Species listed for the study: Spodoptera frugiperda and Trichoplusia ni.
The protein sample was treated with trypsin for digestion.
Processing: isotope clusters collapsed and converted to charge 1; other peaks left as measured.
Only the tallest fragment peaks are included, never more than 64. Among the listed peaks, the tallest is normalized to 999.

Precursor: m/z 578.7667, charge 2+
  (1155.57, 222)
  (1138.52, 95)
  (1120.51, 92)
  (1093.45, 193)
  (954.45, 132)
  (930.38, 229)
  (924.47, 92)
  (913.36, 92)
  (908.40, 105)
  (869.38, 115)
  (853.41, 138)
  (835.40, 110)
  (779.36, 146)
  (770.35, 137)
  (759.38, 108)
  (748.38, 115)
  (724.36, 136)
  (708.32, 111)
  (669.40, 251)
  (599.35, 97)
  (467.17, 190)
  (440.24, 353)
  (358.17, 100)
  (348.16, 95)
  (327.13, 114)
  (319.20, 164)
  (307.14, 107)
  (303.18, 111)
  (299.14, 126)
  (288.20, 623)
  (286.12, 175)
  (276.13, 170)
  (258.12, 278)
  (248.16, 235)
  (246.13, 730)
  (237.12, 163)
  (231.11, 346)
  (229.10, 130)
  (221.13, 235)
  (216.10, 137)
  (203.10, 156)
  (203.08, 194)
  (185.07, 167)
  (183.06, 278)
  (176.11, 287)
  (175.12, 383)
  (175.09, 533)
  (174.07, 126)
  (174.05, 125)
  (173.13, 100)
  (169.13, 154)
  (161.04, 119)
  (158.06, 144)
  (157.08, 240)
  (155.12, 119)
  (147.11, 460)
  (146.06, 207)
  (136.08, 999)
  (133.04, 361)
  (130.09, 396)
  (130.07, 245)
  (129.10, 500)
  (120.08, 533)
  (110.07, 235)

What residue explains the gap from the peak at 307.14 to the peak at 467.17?
A difference of 160.03 is observed; it matches cysteine (C) with carbamidomethylation, residue mass 160.03.

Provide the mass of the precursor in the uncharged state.
The calculation (m/z − 1.00728) × 2 returns 1155.519 Da.

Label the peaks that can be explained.
147.11 is y1 +K, 307.14 is y2 +C[+57.0215], 467.17 is y3 +C[+57.0215], 708.32 is y5 +IQ, 779.36 is y6 +A, 908.40 is y7 +E, 129.10 is y1-H2O, 130.09 is y1-NH3, 231.11 is b2-H2O, 221.13 is a2, 120.08 is imm. F, 133.04 is imm. C(cam)

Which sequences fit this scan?
FTEAIQC[+57.0215]C[+57.0215]K
ID confidence: 90%

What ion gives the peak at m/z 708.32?
The peak at m/z 708.32 belongs to y5, i.e. the last 5 residues (IQCCK), charge 1+.

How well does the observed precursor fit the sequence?
The calculated m/z equals 578.7599; accordingly, the error equals +11.7 ppm.

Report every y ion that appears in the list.
y1, y2, y3, y5, y6 and y7.